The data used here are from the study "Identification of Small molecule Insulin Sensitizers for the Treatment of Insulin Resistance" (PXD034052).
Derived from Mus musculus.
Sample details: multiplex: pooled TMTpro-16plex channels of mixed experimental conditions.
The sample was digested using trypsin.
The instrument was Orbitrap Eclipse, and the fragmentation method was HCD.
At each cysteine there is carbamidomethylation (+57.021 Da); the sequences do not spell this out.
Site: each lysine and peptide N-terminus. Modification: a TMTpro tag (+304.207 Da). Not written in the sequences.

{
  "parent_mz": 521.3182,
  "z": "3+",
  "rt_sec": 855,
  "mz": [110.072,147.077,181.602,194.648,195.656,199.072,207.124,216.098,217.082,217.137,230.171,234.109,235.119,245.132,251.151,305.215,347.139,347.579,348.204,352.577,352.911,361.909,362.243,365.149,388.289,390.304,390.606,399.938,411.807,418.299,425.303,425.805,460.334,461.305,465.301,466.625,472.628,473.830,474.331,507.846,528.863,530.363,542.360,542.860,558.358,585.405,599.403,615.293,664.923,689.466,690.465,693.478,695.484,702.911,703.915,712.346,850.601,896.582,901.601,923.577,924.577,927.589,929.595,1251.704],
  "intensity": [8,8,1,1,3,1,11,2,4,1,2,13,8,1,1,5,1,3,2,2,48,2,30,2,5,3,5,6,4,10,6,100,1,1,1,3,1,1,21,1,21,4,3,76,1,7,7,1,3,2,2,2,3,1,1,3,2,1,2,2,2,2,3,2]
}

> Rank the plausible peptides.
IKPHLMSQ [confident, 99%]

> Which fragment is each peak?
  110.072 immonium H
  147.077 y1
  207.124 int PH-CO
  216.098 y2-H2O
  217.082 y2-NH3
  217.137 int LM-CO
  234.109 y2
  235.119 int PH
  245.132 int LM
  251.151 int HL
  305.215 whole tag
  347.139 y3-H2O
  348.204 int PHL
  365.149 y3
  390.304 a1
  418.299 b1
  425.805 b2 2+
  474.331 b3 2+
  530.363 int KP
  542.860 b4 2+
  599.403 b5 2+
  615.293 y5
  664.923 b6 2+
  712.346 y6
  850.601 b2

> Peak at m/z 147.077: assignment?
m/z 147.077 is identified as y1, representing the last residue (Q), charge 1+.